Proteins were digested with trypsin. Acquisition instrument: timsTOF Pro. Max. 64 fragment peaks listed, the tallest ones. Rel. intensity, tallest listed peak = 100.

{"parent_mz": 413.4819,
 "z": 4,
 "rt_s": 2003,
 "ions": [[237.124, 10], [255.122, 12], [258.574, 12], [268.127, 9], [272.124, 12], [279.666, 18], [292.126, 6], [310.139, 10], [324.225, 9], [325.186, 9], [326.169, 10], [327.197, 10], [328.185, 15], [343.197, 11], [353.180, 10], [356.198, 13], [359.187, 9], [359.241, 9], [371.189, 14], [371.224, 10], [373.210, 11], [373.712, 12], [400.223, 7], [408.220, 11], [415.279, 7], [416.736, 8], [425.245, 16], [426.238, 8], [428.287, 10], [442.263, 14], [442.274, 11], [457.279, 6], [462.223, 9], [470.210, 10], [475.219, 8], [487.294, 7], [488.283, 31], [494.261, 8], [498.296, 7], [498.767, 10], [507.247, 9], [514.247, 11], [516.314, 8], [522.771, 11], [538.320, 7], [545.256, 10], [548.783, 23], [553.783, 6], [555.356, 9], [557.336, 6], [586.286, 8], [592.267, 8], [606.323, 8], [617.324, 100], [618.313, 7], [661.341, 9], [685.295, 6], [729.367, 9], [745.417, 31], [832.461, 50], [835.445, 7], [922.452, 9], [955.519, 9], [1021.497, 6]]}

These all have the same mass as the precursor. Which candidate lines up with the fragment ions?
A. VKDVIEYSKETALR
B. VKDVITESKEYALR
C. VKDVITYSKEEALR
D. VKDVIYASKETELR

Select C (VKDVITYSKEEALR). Matched b and y ions per candidate: 5 for A, 5 for B, 11 for C and 4 for D.

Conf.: high, 99%
Identified fragments: 617.324 (y5); 832.461 (y7); 488.283 (y4); 745.417 (y6); 548.783 (y9²⁺); 425.245 (b4-NH3); 328.185 (int. DVI); 442.263 (b4); 343.197 (b3); 408.220 (y7-NH3²⁺); 373.210 (y6²⁺); 326.169 (b3-NH3); 325.186 (b3-H2O); 555.356 (b5); 359.241 (y3); 416.736 (y7²⁺); 538.320 (b5-NH3)